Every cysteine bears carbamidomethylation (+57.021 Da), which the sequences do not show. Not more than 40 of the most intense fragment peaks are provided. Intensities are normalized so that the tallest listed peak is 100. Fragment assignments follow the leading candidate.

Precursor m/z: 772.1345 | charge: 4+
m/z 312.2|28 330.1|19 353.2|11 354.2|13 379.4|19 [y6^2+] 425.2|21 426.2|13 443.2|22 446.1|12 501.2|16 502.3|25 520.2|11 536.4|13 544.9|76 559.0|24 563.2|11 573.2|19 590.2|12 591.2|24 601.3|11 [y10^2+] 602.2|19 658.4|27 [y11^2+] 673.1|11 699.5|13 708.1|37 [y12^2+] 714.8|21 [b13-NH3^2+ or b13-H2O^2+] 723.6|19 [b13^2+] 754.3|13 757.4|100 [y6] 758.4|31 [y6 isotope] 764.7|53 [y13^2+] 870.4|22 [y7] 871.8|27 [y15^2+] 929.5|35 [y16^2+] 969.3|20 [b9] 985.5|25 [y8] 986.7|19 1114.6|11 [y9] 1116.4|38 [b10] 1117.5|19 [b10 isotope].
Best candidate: ALNQHMGCGFIDTILVNSEDIPDEIKR
Match probability: 0.99
Molecular formula: C132H213N37O44S2
Monoisotopic mass: 3084.5009 Da
Matched intensity: 54%
Bonds covered: 13 of 26
Protein: Gluconeogenesis factor (mgfK, O06974)
Species: Bacillus subtilis

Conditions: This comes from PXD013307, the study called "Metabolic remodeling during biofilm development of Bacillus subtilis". Taxon: Bacillus subtilis subsp. subtilis NCIB 3610 = ATCC 6051 = DSM 10. Experimental condition: strain: NCIB 3610; material: pellicle biofilm cells; time: 32 h. Digested with trypsin. Precursors were fragmented using HCD. The fragment scans are low resolution (about ±0.5 m/z).